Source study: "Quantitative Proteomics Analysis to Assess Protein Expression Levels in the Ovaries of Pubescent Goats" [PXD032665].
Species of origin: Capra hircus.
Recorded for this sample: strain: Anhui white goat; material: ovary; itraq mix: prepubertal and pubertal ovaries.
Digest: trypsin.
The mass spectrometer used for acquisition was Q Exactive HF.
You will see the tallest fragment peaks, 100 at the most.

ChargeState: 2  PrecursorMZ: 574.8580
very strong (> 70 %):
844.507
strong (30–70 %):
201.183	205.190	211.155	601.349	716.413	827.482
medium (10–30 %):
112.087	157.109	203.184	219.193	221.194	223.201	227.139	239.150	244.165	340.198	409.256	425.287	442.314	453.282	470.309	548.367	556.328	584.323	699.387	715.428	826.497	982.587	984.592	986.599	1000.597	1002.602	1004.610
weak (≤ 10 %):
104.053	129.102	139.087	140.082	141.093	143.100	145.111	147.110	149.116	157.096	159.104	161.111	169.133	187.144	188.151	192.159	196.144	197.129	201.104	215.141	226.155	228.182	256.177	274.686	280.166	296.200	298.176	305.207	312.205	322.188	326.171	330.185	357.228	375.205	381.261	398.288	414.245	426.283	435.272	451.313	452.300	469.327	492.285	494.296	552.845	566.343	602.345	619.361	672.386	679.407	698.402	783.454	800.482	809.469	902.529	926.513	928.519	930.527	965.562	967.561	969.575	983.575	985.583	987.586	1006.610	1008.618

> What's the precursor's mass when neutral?
Applying (m/z − 1.00728) × 2 yields 1147.701 Da.

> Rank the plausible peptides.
{"RVTIMPK(itraq8)": "95%"}

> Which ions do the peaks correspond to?
imm(M)	104.053
imm(R-NH3)	112.087
a2	228.182
b2-NH3	239.150
b2	256.177
b3-NH3	340.198
b3	357.228
a4	442.314
y1	451.313
b4-H2O	452.300
b4-NH3	453.282
b4	470.309
y2	548.367
prec-NH3^2+	566.343
b5-NH3	584.323
b5	601.349
y3	679.407
b6	698.402

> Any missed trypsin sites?
1 in total, after R1.

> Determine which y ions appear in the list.
y1, y2 and y3.

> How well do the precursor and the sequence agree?
Computed m/z 574.8600, giving -3.4 ppm error.